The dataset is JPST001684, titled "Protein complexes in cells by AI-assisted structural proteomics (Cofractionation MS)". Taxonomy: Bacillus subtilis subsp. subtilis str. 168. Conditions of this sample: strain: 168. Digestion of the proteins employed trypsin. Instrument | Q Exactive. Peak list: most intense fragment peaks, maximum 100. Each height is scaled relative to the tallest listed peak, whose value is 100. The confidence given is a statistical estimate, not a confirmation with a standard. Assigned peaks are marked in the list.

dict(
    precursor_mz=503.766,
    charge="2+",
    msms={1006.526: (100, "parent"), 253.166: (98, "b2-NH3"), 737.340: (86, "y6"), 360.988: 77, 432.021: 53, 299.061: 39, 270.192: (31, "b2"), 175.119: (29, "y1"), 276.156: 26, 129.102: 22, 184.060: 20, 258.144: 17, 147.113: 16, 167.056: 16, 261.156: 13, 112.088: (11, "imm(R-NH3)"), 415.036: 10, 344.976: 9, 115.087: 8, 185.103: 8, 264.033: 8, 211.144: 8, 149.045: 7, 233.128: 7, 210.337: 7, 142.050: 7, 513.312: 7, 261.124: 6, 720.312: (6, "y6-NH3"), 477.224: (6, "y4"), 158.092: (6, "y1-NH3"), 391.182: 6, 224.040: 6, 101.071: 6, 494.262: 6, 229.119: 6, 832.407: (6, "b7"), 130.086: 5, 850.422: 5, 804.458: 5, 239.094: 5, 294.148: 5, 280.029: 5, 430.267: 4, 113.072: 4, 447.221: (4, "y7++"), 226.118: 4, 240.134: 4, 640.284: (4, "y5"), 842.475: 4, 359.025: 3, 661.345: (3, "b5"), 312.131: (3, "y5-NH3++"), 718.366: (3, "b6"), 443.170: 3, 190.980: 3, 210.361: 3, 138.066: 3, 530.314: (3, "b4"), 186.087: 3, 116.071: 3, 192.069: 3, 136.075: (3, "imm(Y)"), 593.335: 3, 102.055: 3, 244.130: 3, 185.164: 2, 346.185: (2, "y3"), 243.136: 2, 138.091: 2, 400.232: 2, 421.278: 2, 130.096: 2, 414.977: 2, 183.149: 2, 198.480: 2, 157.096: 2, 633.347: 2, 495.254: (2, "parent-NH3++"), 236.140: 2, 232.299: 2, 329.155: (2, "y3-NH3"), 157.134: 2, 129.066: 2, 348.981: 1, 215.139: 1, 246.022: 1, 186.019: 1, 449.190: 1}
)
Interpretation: LRPYMGNR
Confidence: confident
Competing matches: -
Intensity explained: 43%; Cleavages seen: 7 of 7; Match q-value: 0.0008; From protein: Serine--tRNA ligase (serS, P37464); Organism: Bacillus subtilis; Neutral mass: 1005.517 Da; Order not shown by the fragments: none